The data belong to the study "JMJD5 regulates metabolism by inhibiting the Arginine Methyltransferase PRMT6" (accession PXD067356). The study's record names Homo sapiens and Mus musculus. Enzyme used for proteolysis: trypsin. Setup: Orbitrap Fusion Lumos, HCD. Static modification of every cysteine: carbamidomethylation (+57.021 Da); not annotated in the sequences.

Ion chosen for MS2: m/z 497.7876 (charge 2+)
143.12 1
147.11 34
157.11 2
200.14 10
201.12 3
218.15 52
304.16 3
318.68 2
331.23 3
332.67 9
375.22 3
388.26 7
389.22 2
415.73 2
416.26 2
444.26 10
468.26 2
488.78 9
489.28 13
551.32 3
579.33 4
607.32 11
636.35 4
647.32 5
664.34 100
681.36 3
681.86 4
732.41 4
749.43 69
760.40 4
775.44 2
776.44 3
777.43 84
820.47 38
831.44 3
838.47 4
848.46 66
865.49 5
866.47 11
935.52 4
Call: RSSLYGIAK, 99%
Monoisotopic mass: 993.5607 Da; Share of listed intensity explained: 92%; From protein: DENN domain-containing protein 4C (DENND4C, Q5VZ89); Protein's organism: Homo sapiens
Peak labels:
147.11,y1
200.14,y2-H2O
201.12,y2-NH3
218.15,y2
304.16,b5++
331.23,y3
332.67,b6++
388.26,y4
389.22,b7++
415.73,b8-H2O++
416.26,a4
444.26,b4
488.78,precursor-H2O++
489.28,precursor-NH3++
551.32,y5
579.33,a5
607.32,b5
636.35,a6
647.32,b6-NH3
664.34,b6
749.43,a7
760.40,b7-NH3
777.43,b7
820.47,a8
831.44,b8-NH3
838.47,y8
848.46,b8